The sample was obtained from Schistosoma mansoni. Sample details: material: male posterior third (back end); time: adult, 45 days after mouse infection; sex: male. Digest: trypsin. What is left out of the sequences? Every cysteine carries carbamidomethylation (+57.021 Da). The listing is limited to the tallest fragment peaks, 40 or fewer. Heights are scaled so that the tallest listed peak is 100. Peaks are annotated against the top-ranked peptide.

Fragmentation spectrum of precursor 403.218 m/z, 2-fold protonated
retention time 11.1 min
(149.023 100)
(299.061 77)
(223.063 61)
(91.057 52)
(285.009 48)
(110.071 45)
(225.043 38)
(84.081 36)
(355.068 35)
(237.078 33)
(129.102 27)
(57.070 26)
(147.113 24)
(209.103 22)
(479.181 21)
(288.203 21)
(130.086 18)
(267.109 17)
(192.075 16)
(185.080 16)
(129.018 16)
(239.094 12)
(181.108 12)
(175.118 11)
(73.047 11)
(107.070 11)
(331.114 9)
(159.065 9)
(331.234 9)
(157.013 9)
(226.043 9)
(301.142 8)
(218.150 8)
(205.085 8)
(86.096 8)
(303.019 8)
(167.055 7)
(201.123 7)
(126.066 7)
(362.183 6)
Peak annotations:
147.113,y1 +K
218.150,y2 +A
331.234,y3 +L
209.103,b2 +AH
129.102,y1-H2O
130.086,y1-NH3
201.123,y2-NH3
181.108,a2
84.081,K-NH3 immonium
86.096,L/I immonium
110.071,H immonium
Possible sequences:
1. AHHELAK (confidence 95%)
Elemental formula: C35H56N12O10
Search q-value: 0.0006